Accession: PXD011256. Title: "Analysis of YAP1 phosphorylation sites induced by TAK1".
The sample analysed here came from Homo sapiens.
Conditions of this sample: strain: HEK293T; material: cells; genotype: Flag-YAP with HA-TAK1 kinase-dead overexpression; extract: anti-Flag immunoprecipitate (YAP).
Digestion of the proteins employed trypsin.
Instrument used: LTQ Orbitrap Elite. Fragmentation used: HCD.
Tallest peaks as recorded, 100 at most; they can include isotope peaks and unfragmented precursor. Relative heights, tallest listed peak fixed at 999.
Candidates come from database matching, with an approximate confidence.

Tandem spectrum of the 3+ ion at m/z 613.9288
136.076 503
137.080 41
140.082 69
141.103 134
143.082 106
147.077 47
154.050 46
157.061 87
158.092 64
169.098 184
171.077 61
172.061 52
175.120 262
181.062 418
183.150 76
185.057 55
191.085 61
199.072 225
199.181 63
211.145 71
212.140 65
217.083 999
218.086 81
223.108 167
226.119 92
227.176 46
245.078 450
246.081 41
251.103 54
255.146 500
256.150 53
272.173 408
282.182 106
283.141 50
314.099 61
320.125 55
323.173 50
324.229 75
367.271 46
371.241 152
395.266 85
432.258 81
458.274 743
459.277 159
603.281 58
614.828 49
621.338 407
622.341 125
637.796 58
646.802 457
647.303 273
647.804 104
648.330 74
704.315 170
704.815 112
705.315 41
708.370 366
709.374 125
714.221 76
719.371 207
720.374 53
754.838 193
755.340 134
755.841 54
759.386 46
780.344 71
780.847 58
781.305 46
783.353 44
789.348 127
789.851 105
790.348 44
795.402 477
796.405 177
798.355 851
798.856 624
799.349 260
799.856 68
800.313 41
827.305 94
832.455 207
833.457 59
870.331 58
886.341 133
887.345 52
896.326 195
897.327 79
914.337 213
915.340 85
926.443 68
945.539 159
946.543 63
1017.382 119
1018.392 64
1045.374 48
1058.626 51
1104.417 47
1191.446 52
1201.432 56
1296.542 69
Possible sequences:
* DESTDSGLSMSSYSVPR and a sodium ion in place of a proton (+21.982 Da), position not fixed by the fragments - good
Source protein: Transcriptional coactivator YAP1 (YAP1, P46937); Residues: 395-411
Fragment assignments:
m/z 175.120: y1
m/z 272.173: y2
m/z 371.241: y3
m/z 458.274: y4
m/z 621.338: y5
m/z 708.370: y6
m/z 795.402: y7
m/z 926.443: y8
m/z 704.315: y13++
m/z 754.838: y14++
m/z 798.355: y15++
m/z 245.078: b2
m/z 714.221: b7
m/z 827.305: b8
m/z 914.337: b9
m/z 1045.374: b10
m/z 158.092: y1-NH3
m/z 255.146: y2-NH3
m/z 789.348: y15-H2O++
m/z 314.099: b3-H2O
m/z 896.326: b9-H2O
m/z 1201.432: b12-H2O
m/z 217.083: a2
m/z 886.341: a9
m/z 1017.382: a10
m/z 223.108: SY-CO internal
m/z 251.103: SY internal
m/z 136.076: imm. Y
m/z 137.080: imm. Y 13C
m/z 218.086: a2 13C
m/z 246.081: b2 13C
m/z 256.150: y2-NH3 13C
m/z 459.277: y4 13C
m/z 622.341: y5 13C
m/z 704.815: y13++ 13C
m/z 705.315: y13++ 13C2
m/z 709.374: y6 13C
m/z 755.340: y14++ 13C
m/z 755.841: y14++ 13C2
m/z 789.851: y15-H2O++ 13C
m/z 790.348: y15-H2O++ 13C2
m/z 796.405: y7 13C
m/z 798.856: y15++ 13C
m/z 887.345: a9 13C
m/z 897.327: b9-H2O 13C
m/z 915.340: b9 13C
m/z 1018.392: a10 13C